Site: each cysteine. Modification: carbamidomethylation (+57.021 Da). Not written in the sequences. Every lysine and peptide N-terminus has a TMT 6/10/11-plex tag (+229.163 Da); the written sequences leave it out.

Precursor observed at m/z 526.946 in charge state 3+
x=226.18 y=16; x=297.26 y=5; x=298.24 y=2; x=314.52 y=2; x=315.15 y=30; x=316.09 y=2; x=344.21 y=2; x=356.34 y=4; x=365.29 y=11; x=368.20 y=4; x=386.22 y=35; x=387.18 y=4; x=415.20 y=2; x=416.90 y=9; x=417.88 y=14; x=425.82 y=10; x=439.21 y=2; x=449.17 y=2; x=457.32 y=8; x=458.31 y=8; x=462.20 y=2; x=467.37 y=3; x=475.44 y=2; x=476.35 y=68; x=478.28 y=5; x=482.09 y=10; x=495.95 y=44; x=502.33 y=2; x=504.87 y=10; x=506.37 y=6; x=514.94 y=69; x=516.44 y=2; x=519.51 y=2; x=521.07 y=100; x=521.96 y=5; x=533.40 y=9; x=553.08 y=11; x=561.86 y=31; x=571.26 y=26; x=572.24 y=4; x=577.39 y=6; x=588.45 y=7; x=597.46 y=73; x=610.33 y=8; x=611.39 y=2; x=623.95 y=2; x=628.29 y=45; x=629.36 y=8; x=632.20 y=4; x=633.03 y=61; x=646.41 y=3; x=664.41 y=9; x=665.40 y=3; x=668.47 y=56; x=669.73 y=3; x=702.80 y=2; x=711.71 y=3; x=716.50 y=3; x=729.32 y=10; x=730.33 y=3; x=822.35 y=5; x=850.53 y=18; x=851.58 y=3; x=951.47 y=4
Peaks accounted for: 226.18 is y2-H2O, 315.15 is y3, 365.29 is y9++, 368.20 is y4-H2O, 386.22 is y4, 387.18 is y4 M+1, 425.82 is b5++, 439.21 is y5-H2O, 457.32 is y5, 476.35 is b2, 495.95 is b7-H2O++, 504.87 is b7++, 521.07 is parent-H2O+++, 533.40 is b8++, 561.86 is b9++, 571.26 is y7, 572.24 is y7 M+1, 577.39 is b3, 597.46 is b10++, 610.33 is y8-H2O, 611.39 is y8-H2O M+1, 628.29 is y8, 629.36 is y8 M+1, 633.03 is b11++, 646.41 is b4-H2O, 664.41 is b4, 665.40 is b4 M+1, 668.47 is b12++, 702.80 is b13++, 729.32 is y9, 730.33 is y9 M+1, 850.53 is b5, 851.58 is b5 M+1, 951.47 is b6
Assignment: VFTSWTGGGAAAS(-18.01)R
P(correct): 0.90
PTMs: dehydration on S13 | Intensity explained: 79% | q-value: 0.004 | Protein: Protease 1 (P15636) | Position in protein: 435-448 | Species: Achromobacter lyticus | Order not fixed by the main ion series: V1-F2

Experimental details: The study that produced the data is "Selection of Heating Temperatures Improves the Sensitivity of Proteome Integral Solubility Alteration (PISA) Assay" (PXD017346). The sample derives from Homo sapiens. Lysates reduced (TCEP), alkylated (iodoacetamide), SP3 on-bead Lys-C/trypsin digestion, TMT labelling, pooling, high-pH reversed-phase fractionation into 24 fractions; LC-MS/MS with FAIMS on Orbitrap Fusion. Sample details: material: cell line lysate. The peptides come from proteins digested with trypsin. The mass spectrometer used was Orbitrap Fusion, with CID as the fragmentation method. Fragments were measured at unit resolution, so match them within 0.5 m/z.